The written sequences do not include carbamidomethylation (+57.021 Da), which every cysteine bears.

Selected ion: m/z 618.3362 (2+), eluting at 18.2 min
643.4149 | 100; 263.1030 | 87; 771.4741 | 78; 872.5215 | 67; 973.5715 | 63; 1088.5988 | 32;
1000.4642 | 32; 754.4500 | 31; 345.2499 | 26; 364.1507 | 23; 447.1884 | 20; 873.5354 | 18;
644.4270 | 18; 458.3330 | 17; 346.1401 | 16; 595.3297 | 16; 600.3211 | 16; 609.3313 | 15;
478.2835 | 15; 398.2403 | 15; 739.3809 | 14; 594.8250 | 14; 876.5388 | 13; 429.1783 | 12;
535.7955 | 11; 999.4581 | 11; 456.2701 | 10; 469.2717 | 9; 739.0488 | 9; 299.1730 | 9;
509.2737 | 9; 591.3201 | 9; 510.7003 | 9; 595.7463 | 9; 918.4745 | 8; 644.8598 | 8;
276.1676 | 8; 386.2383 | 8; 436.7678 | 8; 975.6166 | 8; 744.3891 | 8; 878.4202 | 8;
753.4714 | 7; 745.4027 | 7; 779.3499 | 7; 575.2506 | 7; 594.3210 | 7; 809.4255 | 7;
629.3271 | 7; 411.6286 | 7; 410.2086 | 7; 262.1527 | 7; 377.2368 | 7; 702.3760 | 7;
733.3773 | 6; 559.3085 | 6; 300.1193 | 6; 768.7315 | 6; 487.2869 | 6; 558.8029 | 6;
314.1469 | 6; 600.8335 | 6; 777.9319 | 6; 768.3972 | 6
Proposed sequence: FDTTQGQIVVK
Reliability: 99%
Could also be: none
Chemical formula: C55H90N14O18
Calculated monoisotopic mass: 1234.6558 Da
Precursor mass error: +1.7 ppm
Cleavages seen: 7 of 10
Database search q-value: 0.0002
Neutral mass: 1234.658 Da
Cleavage: one end was not made by the enzyme
Assigned peaks: y6 at 643.4149, b2 at 263.1030, y7 at 771.4741, y8 at 872.5215, y9 at 973.5715, y10 at 1088.5988, y7-NH3 at 754.4500, y3 at 345.2499, b3 at 364.1507, b4-H2O at 447.1884, y4 at 458.3330, b3-H2O at 346.1401, p-H2O++ at 609.3313, y9-H2O++ at 478.2835, internal GQIV at 398.2403, y10-H2O++ at 535.7955, internal GQI at 299.1730, y7++ at 386.2383, y8++ at 436.7678, b5-H2O at 575.2506, y9++ at 487.2869, internal QGQ at 314.1469

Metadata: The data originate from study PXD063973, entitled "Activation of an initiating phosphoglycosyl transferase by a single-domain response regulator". Taxon: Myxococcus xanthus DK 1622. Recorded for this sample: strain: DK1622 background; material: cells. Protease for the digest: trypsin. Fragmentation by HCD; spectra measured on Orbitrap Exploris 480.